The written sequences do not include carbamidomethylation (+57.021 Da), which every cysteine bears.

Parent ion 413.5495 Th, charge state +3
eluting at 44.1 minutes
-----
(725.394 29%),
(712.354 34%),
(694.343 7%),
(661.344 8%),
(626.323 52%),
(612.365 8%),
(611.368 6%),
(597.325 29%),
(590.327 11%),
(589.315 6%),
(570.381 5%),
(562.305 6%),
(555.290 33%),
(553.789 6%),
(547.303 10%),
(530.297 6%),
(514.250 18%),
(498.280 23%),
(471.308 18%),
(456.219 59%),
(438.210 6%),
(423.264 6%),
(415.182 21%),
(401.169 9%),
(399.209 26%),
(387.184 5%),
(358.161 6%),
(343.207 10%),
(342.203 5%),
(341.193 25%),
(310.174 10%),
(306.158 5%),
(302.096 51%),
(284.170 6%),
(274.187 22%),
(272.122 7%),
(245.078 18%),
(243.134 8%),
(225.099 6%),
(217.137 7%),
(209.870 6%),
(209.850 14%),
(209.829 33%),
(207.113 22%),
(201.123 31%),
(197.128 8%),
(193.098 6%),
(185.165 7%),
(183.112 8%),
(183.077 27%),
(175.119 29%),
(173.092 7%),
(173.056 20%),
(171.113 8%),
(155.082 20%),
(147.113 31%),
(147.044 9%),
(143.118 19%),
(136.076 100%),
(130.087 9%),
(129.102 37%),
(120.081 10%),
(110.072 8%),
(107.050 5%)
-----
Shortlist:
* VGDEIVAVN(deam)GHK (0.99)
Mods: deamidation on N9
Chemical formula: C53H87N15O19
Intensity explained: 37%
Cleavages seen: 9 of 11
Protein match: Zinc metalloprotease (BSQ49_06720, A0A3Q8CKD5)
Measured neutral mass: 1237.627 Da
Interpreted peaks: y1 147.113, y2 284.170, y3 341.193, y4 456.219, y5 555.290, y6 626.323, y7 725.394, b3 272.122, b4 401.169, b5 514.250, y1-NH3 130.087, y4-H2O 438.210, a2 129.102, int GDE 302.096, int EIV 342.203, int DEI 358.161, int GDEI 415.182, Imm-H 110.072

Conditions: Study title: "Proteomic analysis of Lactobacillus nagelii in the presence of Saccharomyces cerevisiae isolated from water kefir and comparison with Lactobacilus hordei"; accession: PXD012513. Sample details: organism: Liquorilactobacillus hordei; strain: TMW 1.1822; material: whole culture cells; treatment: none (single culture); time: 10 hour; medium: water kefir medium. Cleavage enzyme: trypsin. Spectra were recorded on Q Exactive HF using HCD fragmentation.